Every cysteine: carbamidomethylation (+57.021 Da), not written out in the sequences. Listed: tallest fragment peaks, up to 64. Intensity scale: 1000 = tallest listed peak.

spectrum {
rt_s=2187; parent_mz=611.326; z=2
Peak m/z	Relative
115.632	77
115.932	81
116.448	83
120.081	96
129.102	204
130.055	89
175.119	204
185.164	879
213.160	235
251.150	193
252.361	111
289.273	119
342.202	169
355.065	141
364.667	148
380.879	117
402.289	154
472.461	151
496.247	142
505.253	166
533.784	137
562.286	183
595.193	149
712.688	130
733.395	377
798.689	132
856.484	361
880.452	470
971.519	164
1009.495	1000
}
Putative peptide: VIEFSEDKVR
Probability: 99%
Modifications: none
Molecular formula: C54H88N14O18
Explained intensity: 50%
Bond coverage: 3 of 9
Taxon: Homo sapiens
Measured neutral mass: 1220.637 Da
Interpreted peaks: 1009.495: y8, 185.164: a2, 880.452: y7, 213.160: b2, 175.119: y1, 342.202: b3, 505.253: y8^2+, 496.247: y8-H2O^2+, 120.081: immonium F

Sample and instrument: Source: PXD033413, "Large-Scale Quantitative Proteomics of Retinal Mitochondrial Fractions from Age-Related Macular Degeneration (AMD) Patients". The sample derives from Homo sapiens. The sample: material: retinal pigment epithelium, organelle-enriched fraction; clinical group: early AMD (Minnesota Grading System stage 2). Protease used: trypsin. Tandem mass spectra were obtained on Orbitrap Fusion Lumos.